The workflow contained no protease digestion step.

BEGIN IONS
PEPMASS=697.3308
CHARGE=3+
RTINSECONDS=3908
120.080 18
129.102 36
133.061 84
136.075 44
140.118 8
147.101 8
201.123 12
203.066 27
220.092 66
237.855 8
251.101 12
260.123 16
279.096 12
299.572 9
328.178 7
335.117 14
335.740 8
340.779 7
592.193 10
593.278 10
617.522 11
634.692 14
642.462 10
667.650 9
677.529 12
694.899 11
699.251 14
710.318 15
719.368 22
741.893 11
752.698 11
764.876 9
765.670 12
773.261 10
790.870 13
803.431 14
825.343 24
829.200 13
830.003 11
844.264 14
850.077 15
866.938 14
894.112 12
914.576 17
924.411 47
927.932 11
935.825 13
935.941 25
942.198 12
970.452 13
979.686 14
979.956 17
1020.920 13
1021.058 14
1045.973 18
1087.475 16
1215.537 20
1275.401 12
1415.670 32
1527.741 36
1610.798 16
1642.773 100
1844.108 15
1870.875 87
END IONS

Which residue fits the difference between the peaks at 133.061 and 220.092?
Observed difference: 87.031. Matching residue: serine (S). Residue mass: 87.032.

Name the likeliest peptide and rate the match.
  DYTKAMDVYQKALDLDSN | confident, 99%

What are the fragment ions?
* 133.061 = y1
* 136.075 = imm. Y
* 203.066 = y2-NH3
* 220.092 = y2
* 251.101 = a2
* 279.096 = b2
* 335.117 = y3
* 710.318 = b6
* 825.343 = b7
* 924.411 = b8
* 935.941 = b16^2
* 970.452 = b17-H2O^2
* 1087.475 = b9
* 1215.537 = b10
* 1527.741 = b13
* 1642.773 = b14
* 1870.875 = b16

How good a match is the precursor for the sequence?
The computed m/z is 697.3297; the error is therefore +1.5 ppm.